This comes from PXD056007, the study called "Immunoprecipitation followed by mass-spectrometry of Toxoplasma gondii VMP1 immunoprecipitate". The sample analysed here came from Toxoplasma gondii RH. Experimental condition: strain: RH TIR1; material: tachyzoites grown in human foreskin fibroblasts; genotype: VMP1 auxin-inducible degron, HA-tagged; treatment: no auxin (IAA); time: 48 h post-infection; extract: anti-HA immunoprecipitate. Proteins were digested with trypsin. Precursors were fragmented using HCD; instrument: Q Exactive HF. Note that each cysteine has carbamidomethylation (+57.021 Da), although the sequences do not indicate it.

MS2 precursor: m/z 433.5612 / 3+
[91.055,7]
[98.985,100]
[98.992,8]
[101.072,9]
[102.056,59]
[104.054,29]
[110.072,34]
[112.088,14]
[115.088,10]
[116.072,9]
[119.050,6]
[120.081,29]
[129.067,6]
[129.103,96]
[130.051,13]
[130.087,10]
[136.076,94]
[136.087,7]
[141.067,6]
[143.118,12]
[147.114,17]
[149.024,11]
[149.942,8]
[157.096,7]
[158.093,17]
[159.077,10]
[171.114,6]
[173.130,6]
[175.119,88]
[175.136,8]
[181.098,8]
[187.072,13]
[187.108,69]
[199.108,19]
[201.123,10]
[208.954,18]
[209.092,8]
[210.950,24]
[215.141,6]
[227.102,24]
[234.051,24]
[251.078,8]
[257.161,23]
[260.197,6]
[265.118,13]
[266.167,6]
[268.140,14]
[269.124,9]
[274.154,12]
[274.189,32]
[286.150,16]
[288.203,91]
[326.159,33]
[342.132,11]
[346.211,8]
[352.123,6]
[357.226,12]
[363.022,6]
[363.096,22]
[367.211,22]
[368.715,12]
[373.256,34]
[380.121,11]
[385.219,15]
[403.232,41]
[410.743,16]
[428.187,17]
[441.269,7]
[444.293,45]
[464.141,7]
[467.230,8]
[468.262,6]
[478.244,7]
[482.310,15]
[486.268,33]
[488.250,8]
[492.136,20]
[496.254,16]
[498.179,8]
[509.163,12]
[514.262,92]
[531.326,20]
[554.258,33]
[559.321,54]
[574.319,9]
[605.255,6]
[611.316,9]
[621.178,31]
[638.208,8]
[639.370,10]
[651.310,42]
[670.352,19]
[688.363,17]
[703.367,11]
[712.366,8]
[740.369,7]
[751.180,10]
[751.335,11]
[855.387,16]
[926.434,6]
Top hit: ERVEPEDAVVR (confidence 99%)
Molecular formula: C54H91N17O20
Calculated mass: 1297.6626 Da
Error: -0.7 ppm
Intensity explained: 33%
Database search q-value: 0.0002
Organism: Toxoplasma gondii
Precursor neutral mass: 1297.662 Da
Order not shown by the fragments: E1-R2
Labelled peaks: 175.119 is y1 | 274.189 is y2 | 373.256 is y3 | 444.293 is y4 | 559.321 is y5 | 688.363 is y6 | 286.150 is b2 | 385.219 is b3 | 514.262 is b4 | 611.316 is b5 | 855.387 is b7 | 926.434 is b8 | 158.093 is y1-NH3 | 257.161 is y2-NH3 | 670.352 is y6-H2O | 268.140 is b2-H2O | 269.124 is b2-NH3 | 367.211 is b3-H2O | 496.254 is b4-H2O | 102.056 is a1 | 357.226 is a3 | 486.268 is a4 | 342.132 is int. PED | 112.088 is Imm-R-NH3